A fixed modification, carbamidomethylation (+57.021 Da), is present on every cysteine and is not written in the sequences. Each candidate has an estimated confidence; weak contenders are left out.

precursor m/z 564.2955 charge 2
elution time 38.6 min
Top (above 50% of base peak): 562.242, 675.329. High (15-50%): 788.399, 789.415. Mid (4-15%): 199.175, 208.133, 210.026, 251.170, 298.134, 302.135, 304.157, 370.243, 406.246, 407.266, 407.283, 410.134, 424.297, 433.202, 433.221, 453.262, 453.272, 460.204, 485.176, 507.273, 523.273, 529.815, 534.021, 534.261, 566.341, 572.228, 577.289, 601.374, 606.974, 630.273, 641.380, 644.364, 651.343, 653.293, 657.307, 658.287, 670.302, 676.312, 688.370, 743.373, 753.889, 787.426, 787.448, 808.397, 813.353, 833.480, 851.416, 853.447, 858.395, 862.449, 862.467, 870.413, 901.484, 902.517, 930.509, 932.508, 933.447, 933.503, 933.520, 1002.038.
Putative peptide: EPLILEEER
P(correct): 0.99
Modifications: none; Theoretical neutral mass: 1126.5870 Da; Precursor mass error: -9.4 ppm; Bonds covered: 6 of 8; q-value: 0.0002; Precursor neutral mass: 1126.576 Da
Labelled peaks: y2 = 304.157 | y3 = 433.202 | b4 = 453.272 | y4 = 562.242 | b5 = 566.341 | y5-H2O = 657.307 | y5-NH3 = 658.287 | y5 = 675.329 | y6 = 788.399 | y7 = 901.484

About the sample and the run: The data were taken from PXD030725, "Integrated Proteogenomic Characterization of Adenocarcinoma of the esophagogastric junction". The material is from Homo sapiens. Sample conditions: material: esophagogastric junction tissue. Enzyme: trypsin. These spectra were measured on autoflex.